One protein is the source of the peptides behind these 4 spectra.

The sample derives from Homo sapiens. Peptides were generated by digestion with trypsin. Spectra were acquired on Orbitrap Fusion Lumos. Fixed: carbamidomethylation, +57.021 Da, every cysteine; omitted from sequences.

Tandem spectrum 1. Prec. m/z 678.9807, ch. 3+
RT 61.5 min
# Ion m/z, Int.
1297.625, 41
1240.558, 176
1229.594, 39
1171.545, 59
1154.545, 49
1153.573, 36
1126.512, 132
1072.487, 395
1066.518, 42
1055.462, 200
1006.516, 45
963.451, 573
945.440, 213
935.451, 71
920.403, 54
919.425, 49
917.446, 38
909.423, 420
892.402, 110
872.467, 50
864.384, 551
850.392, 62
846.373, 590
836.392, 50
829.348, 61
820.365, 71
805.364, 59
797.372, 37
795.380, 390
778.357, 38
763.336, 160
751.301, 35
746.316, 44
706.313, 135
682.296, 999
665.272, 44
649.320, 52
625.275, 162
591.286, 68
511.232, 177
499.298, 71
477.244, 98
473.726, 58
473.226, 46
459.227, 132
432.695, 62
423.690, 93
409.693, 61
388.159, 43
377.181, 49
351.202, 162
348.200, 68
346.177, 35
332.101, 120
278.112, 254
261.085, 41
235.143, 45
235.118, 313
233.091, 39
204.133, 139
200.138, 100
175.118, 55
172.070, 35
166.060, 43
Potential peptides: {"PHIENDGTVYNIGNCFGK": "secure"}
Ion assignments: 682.296 y6; 846.373 b8-H2O; 963.451 b9; 864.384 b8; 909.423 y8; 1072.487 y9; 795.380 y7; 235.118 b2; 278.112 internal YN; 945.440 b9-H2O; 1055.462 y9-NH3; 511.232 y4; 1240.558 b11; 351.202 y3; 625.275 y5; 763.336 b7; 204.133 y2; 706.313 b6; 1126.512 b10; 332.101 internal GNC; 892.402 y8-NH3; 477.244 b4; 423.690 b8-H2O^2; 935.451 a9; 348.200 b3; 591.286 b5; 432.695 b8^2; 1171.545 y10; 836.392 a8; 377.181 internal VYN; 473.226 b9-H2O^2; 665.272 y6-NH3; 746.316 b7-NH3; 778.357 y7-NH3; 172.070 internal GN

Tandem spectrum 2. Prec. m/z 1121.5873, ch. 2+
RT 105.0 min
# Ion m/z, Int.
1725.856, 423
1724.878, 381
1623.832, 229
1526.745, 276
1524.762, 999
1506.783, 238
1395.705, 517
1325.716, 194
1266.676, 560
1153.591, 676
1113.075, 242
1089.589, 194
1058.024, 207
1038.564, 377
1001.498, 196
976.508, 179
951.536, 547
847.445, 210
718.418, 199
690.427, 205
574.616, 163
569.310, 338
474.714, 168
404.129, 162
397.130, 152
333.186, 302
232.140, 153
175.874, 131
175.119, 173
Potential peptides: {"KLFETVEELS[Formyl]SPLTAHVTGR": "probable"}
Ion assignments: 1524.762 y14; 1153.591 y11; 1266.676 y12; 951.536 y9; 1395.705 y13; 1724.878 y16; 1038.564 y10; 569.310 y5; 333.186 y3; 1113.075 p-NH3^2; 1623.832 y15; 847.445 b7; 718.418 b6; 1089.589 b9; 976.508 b8; 175.119 y1; 232.140 y2

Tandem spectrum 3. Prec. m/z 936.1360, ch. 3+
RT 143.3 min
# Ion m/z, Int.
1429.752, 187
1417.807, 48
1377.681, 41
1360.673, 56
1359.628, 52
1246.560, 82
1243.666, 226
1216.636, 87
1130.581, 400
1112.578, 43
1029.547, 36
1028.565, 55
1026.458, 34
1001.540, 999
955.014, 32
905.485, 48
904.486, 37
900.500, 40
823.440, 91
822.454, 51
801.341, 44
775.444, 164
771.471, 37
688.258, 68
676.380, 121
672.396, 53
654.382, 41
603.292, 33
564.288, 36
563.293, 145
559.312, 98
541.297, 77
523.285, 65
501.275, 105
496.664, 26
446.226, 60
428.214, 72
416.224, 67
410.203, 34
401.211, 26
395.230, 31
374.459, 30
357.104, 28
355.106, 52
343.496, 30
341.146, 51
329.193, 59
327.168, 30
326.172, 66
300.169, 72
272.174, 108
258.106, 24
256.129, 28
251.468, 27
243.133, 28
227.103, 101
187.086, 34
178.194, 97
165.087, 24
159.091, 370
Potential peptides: {"TTATAILCSDETIWLEPEVLFSGPR": "secure"}
Ion assignments: 1001.540 y9; 1130.581 y10; 159.091 imm W; 1243.666 y11; 1429.752 y12; 775.444 y7; 563.293 y5; 676.380 y6; 272.174 y2; 501.275 y9^2; 227.103 internal EP; 559.312 b6; 1246.560 b12-H2O; 541.297 b6-H2O; 428.214 b5-H2O; 300.169 internal IW; 416.224 y4; 326.172 internal PEV; 446.226 b5; 329.193 y3; 672.396 b7; 1359.628 b13-H2O; 822.454 y14^2; 1112.578 y10-H2O; 654.382 b7-H2O; 1377.681 b13; 904.486 y8; 256.129 b3-H2O; 243.133 internal LE

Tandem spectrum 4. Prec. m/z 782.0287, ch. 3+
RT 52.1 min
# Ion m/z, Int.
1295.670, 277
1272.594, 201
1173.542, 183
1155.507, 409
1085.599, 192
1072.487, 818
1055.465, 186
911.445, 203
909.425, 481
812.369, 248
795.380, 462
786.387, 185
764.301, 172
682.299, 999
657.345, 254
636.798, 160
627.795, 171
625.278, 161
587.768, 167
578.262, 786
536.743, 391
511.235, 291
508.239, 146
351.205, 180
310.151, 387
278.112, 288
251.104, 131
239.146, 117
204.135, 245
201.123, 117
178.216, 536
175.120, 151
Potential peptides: {"TAHPHIENDGTVYNIGNCFGK": "secure"}
Ion assignments: 682.299 y6; 1072.487 b10; 578.262 b11-H2O^2; 909.425 y8; 795.380 y7; 1155.507 b11-H2O; 536.743 b10^2; 310.151 b3; 511.235 y4; 278.112 internal YN; 657.345 b6; 204.135 y2; 1272.594 b12; 1055.465 b10-NH3; 786.387 b7; 1173.542 b11; 351.205 y3; 627.795 b12-H2O^2; 625.278 y5; 636.798 b12^2; 508.239 b9^2; 201.123 internal TV

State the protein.
Retinoid isomerohydrolase (RPE65, Q16518).

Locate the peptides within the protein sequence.
KLFETVEELSSPLTAHVTGR (14-33), TAHPHIENDGTVYNIGNCFGK (178-198), PHIENDGTVYNIGNCFGK (181-198), TTATAILCSDETIWLEPEVLFSGPR (389-413).

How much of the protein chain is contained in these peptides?
66 of 533 amino acid residues (12%).